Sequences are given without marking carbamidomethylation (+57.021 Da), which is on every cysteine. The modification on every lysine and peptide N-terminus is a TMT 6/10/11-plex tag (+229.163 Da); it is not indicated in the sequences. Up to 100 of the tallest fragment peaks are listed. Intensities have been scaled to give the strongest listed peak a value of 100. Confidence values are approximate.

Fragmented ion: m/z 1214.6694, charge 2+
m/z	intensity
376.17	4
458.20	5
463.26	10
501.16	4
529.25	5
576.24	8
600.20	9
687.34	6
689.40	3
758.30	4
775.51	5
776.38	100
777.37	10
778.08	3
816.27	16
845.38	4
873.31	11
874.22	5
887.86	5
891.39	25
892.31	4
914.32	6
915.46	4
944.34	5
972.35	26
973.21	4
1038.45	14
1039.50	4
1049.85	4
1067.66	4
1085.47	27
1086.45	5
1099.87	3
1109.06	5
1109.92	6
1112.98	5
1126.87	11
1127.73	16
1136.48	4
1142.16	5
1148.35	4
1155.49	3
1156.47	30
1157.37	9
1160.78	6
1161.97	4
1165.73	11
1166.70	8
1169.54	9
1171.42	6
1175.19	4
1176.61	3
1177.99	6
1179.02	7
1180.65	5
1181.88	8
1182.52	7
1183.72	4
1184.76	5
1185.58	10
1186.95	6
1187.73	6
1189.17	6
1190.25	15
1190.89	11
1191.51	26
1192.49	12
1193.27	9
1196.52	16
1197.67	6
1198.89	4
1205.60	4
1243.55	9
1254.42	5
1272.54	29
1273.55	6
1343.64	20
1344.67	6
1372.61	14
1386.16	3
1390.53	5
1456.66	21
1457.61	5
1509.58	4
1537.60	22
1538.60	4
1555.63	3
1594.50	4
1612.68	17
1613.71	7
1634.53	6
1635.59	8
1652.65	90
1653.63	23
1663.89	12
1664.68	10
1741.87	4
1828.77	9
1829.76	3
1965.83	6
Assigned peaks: 376.17 = y1; 463.26 = y2; 576.24 = y3; 689.40 = y4; 776.38 = y5; 891.39 = y6; 1038.45 = y7; 1185.58 = y8; 1272.54 = y9; 1343.64 = y10; 1456.66 = y11; 1612.68 = y13; 1741.87 = y14; 1828.77 = y15; 458.20 = b2; 529.25 = b3; 600.20 = b4; 687.34 = b5; 816.27 = b6; 873.31 = b7; 972.35 = b8; 1085.47 = b9; 1156.47 = b10; 1243.55 = b11; 1390.53 = b12; 1537.60 = b13; 1652.65 = b14; 1965.83 = b17; 758.30 = y5-H2O; 1372.61 = b12-H2O; 1635.59 = b14-NH3; 501.16 = a3; 845.38 = a7; 944.34 = a8; 1205.60 = parent-H2O^2; 777.37 = y5 13C; 874.22 = b7 13C; 892.31 = y6 13C; 973.21 = b8 13C; 1039.50 = y7 13C; 1086.45 = b9 13C; 1157.37 = b10 13C; 1273.55 = y9 13C; 1344.67 = y10 13C; 1457.61 = y11 13C; 1538.60 = b13 13C; 1613.71 = y13 13C; 1653.63 = b14 13C; 1829.76 = y15 13C
Candidate: NNAASEGVLASFFN[Deamidated]SLLSK [0.99]
Formula: C103[13C]8H176N24[15N]2O34
Calculated monoisotopic mass: 2427.3051 Da
Bond coverage: 17 of 18
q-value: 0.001
Residues whose order the peaks leave open: N1-N2

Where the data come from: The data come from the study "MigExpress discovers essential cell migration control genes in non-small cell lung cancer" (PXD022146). Origin (species): Homo sapiens. Proteomes of 54 non-small cell lung cancer cell lines, classed by measured migration speed, were profiled to find genes whose expression differs between fast- and slow-migrating cells. Cell lines were multiplexed with TMT10plex together with a pooled reference, and each plex was fractionated before LC-MS. Conditions of this sample: material: cultured cells (cell lysate); medium: RPMI with 10% FBS. The digestion used trypsin. The mass spectrometer used was Orbitrap Fusion Lumos, with CID as the fragmentation method. Fragment m/z values are accurate only to about 0.5.